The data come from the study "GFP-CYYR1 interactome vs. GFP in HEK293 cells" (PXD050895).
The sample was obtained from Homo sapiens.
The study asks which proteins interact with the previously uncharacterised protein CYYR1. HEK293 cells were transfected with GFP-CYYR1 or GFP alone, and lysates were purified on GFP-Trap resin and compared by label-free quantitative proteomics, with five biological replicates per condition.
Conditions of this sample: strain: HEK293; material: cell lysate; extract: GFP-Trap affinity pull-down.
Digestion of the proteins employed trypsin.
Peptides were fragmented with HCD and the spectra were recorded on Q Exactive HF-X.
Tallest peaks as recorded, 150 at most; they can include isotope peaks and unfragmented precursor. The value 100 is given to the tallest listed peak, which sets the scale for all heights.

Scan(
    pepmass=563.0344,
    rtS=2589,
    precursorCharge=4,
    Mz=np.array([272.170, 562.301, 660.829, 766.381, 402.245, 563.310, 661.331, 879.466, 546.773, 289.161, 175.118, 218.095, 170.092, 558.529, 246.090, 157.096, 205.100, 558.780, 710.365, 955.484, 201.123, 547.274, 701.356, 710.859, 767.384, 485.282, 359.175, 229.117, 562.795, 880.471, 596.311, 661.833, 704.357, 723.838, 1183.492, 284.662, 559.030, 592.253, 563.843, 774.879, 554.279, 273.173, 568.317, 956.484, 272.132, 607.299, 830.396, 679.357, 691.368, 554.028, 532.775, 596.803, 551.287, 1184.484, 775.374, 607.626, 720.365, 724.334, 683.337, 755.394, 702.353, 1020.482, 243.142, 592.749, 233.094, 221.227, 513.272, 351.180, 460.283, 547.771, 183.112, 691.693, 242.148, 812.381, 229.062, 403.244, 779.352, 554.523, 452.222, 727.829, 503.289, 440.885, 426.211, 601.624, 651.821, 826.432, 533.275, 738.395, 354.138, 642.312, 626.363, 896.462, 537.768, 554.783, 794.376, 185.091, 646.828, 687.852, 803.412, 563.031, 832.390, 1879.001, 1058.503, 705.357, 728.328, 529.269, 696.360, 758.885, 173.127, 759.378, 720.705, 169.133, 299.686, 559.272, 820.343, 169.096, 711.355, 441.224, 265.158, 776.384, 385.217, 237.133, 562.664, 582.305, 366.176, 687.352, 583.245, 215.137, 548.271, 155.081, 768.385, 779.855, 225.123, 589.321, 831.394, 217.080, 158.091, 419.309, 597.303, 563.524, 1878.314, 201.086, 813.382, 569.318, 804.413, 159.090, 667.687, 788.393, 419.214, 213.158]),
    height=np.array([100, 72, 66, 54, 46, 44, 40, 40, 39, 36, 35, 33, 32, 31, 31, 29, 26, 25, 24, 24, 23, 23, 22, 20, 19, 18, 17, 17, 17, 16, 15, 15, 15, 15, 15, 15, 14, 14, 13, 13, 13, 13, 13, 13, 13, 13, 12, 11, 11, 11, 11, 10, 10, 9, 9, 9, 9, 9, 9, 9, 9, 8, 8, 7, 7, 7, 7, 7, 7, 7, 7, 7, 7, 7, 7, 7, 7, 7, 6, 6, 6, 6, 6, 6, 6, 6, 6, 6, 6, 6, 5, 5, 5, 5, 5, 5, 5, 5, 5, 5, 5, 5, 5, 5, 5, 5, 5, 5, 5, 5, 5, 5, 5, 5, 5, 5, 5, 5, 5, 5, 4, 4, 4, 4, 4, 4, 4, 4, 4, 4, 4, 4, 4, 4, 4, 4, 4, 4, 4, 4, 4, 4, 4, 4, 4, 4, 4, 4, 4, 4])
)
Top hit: LQRDLEAEHVEVEDTT(-18.01)LNR
Match confidence: 55%
Also possible: LQRDLEAEHVEVEDT(-18.01)TLNR 35%
These differ only in where the modification sits.
Protein: BolA-like protein 2 (BOLA2, Q9H3K6)
Precursor neutral mass: 2248.108 Da
Assignments (top candidate):
660.829 b11++
766.381 b13-NH3++
402.245 y3
661.331 b11++ M+1
546.773 b9++
289.161 y2
175.118 y1
558.529 precursor-H2O++++
157.096 TT(-18.01)-CO internal
558.780 precursor-NH3++++
710.365 b12++
955.484 b8
201.123 DL-CO internal
547.274 b9++ M+1
701.356 y6
485.282 y4
229.117 DL internal
596.311 b10++
661.833 b11++ M+2
284.662 y5-H2O++
559.030 precursor-NH3++++ M+1
774.879 b13++
568.317 y5-H2O
956.484 b8 M+1
272.132 y2-NH3
830.396 y7
775.374 b13++ M+1
683.337 y6-H2O
755.394 b6
702.353 y6 M+1
243.142 y4++
513.272 b4
351.180 y6++
547.771 b9++ M+2
242.148 b2
812.381 y14++
440.885 b11+++
651.821 b11-H2O++
826.432 b7
626.363 b5
537.768 b9-H2O++
185.091 TT(-18.01) internal
563.031 precursor++++
832.390 b14++
1058.503 y9
385.217 y3-NH3
237.133 HV internal
366.176 EHV internal
548.271 b9++ M+3
225.123 b2-NH3
831.394 y7 M+1
217.080 DT internal
158.091 y1-NH3
201.086 EA internal
569.318 y5-H2O M+1